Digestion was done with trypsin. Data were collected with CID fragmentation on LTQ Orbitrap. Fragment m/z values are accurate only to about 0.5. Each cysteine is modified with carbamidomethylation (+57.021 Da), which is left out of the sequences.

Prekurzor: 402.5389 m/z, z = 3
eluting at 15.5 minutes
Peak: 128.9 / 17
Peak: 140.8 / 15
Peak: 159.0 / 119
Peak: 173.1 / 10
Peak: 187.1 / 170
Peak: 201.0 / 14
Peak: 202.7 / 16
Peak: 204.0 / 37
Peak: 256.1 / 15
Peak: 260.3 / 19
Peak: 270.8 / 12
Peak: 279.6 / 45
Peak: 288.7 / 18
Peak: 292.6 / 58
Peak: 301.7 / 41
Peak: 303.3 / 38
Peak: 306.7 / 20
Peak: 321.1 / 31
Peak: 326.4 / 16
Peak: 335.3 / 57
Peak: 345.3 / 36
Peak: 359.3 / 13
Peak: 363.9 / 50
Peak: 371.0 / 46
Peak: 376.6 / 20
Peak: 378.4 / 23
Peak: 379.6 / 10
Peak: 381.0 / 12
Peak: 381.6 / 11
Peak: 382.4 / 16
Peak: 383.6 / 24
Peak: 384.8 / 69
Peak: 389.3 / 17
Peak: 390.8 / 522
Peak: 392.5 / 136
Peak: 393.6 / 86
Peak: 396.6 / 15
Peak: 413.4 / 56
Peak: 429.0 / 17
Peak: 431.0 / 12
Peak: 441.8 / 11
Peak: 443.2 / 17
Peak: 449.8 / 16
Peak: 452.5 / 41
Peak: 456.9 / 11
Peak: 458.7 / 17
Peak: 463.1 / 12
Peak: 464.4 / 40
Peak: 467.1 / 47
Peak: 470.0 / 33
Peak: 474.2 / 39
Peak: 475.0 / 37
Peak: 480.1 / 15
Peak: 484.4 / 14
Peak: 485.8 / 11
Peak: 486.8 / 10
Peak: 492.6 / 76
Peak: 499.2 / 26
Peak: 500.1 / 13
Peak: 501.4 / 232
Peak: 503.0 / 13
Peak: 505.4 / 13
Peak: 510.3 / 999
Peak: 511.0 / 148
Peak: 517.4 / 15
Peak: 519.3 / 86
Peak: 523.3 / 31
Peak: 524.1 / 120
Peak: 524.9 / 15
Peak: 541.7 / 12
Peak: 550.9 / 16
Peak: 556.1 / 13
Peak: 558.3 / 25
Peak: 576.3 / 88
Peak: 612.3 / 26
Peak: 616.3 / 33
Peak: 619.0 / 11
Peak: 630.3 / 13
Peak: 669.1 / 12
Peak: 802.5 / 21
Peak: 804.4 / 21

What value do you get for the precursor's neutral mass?
Taking the proton mass 1.00728 off the m/z and then multiplying by 3 gives 1204.595 Da.

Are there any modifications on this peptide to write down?
No, there is none to report.

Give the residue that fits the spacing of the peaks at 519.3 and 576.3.
The two peaks differ by 57.0; this matches glycine (G), residue mass 57.0.

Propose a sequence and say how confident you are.
DASKDLGDTVGK
Confidence: 99%

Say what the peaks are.
a2 = 159.0 | b2 = 187.1 | y3 = 303.3 | y7^2 = 345.3 | b9^2 = 452.5 | y9^2 = 467.1 | b5-H2O = 499.2 | y10^2 = 510.3 | y5 = 519.3 | y6-H2O = 558.3 | y6 = 576.3 | b6-H2O = 612.3 | b8 = 802.5 | y8 = 804.4

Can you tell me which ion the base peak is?
The peak at m/z 510.3 is y10^2: the last 10 residues (SKDLGDTVGK), charge 2+.

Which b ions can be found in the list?
b2, b8 and b9.

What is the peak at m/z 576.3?
The identity of the m/z 576.3 peak is y6: the last 6 residues (GDTVGK), charge 1+.

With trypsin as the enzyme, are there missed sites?
n = 1; after K4.